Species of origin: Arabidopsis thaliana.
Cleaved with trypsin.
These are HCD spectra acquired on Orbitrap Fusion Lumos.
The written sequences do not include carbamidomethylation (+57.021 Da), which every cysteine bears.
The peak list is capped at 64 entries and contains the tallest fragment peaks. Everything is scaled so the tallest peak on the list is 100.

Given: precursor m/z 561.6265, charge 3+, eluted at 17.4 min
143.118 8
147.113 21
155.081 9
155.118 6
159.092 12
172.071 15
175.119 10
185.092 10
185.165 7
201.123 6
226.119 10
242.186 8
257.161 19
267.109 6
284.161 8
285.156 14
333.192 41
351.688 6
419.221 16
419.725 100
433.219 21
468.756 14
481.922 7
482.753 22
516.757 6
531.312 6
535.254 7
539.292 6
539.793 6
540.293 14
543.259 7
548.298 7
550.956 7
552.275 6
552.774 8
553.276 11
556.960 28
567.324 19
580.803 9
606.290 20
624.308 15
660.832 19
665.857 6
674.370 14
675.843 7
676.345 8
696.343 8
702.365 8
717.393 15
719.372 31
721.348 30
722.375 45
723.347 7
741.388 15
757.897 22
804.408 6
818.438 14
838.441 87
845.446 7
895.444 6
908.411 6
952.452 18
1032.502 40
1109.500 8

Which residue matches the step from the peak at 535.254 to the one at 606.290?
Gap: 71.036 | Match: alanine (A) | Residue mass: 71.037

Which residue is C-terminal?
K, lysine.

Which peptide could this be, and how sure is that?
LKHEGHYVIASDWK, very high

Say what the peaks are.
{"147.11": "y1", "159.09": "imm(W)", "242.19": "b2", "333.19": "y2", "351.69": "b6^2+", "433.22": "b7^2+", "482.75": "b8^2+", "535.25": "y4", "539.29": "b9^2+", "539.79": "b9^2+ isotope", "606.29": "y5", "674.37": "a6", "675.84": "b12^2+", "676.35": "b12^2+ isotope", "702.37": "b6", "719.37": "y6", "721.35": "y12^2+", "818.44": "y7"}